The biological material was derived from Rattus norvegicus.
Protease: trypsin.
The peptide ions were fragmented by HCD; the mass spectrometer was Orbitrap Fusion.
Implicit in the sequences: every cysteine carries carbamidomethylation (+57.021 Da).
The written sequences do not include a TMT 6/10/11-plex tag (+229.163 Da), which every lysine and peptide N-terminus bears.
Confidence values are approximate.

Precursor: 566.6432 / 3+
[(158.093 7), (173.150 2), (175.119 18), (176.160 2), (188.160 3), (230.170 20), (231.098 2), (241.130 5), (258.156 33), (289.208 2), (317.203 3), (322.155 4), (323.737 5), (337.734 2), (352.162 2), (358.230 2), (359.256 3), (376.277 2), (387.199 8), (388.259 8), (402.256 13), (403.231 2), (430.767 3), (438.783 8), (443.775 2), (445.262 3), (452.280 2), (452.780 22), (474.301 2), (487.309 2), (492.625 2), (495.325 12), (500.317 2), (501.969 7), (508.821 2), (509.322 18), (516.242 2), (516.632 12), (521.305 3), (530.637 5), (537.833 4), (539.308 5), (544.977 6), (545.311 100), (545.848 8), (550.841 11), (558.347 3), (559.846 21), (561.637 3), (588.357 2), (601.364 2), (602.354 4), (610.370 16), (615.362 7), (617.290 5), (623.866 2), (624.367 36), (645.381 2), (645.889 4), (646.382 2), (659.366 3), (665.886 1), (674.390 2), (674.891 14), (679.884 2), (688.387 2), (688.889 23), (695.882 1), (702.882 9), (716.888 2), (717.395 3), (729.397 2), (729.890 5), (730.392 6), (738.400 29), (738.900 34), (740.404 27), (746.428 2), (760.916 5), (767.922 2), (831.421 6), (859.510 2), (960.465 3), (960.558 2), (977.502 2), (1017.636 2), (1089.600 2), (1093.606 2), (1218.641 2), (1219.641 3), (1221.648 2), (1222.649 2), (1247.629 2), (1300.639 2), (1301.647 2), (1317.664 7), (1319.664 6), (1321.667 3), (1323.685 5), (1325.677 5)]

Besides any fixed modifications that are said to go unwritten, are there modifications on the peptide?
Yes, the following: oxidation on M9.

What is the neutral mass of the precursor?
1696.908 Da, which is the difference m/z − 1.00728 multiplied by 3.

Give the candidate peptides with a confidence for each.
#1 SKETLTEEM(ox)R 99%

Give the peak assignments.
545.311 → prec-CH4SO 3+
624.367 → b7 2+
258.156 → y2-CH4SO
688.889 → b8 2+
452.780 → b4 2+
559.846 → b6 2+
230.170 → intact tag
509.322 → b5 2+
175.119 → y1
402.256 → b3 2+
550.841 → b6-H2O 2+
387.199 → y3-CH4SO
615.362 → b7-H2O 2+
158.093 → y1-NH3
831.421 → y7-CH4SO
617.290 → y5-CH4SO
322.155 → y2
960.465 → y8-CH4SO
317.203 → b1
337.734 → b2 2+
679.884 → b8-H2O 2+
289.208 → a1
516.242 → y4-CH4SO
443.775 → b4-H2O 2+
1017.636 → b5
500.317 → b5-H2O 2+
588.357 → internal-KET

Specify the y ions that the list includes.
y1 and y2.

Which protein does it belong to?
Protein phosphatase 1 regulatory subunit 21 (Ppp1r21, F1LYZ8), residues 709 to 718.

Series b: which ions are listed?
b1, b2, b3, b4, b5, b6, b7 and b8.